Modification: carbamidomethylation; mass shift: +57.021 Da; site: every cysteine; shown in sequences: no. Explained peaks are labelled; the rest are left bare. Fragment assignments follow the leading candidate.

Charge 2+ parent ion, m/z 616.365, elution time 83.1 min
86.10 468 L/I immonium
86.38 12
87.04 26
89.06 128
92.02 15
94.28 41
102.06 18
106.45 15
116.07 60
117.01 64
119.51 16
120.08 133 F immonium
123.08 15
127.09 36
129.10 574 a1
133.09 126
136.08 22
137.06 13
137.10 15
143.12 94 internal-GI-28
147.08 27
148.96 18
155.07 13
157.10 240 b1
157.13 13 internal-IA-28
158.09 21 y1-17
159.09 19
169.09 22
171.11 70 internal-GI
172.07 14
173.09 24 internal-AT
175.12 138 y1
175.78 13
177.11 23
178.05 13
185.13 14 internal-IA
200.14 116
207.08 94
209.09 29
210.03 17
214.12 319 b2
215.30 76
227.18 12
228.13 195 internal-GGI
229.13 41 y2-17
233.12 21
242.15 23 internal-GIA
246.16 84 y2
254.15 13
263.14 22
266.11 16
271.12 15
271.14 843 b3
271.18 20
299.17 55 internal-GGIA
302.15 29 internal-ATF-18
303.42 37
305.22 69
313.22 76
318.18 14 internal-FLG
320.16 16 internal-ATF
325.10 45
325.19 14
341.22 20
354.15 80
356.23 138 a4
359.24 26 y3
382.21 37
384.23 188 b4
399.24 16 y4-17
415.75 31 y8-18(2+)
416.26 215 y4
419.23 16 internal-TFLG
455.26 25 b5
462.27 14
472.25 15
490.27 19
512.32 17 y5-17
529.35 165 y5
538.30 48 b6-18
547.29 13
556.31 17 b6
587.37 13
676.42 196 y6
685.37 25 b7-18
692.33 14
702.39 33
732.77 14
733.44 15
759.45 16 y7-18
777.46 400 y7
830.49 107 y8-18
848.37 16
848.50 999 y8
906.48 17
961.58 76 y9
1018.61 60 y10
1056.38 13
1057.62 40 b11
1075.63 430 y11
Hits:
#1 (+43.01)-IGGIATFLGIAR	good, 90%
Mods: carbamylation on the N-terminus
Molecular formula: C56H94N16O15
Calculated monoisotopic mass: 1230.7085 Da
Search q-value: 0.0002
Protein: Molybdopterin synthase catalytic subunit (NITINOP_2823, A0A0S4KTK2)
Taxon: Candidatus Nitrospira
Residues the ladder does not order: none

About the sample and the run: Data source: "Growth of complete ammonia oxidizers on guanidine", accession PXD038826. Biological source: Candidatus Nitrospira inopinata. Digested with trypsin. Spectra from Q Exactive HF, fragmentation method HCD.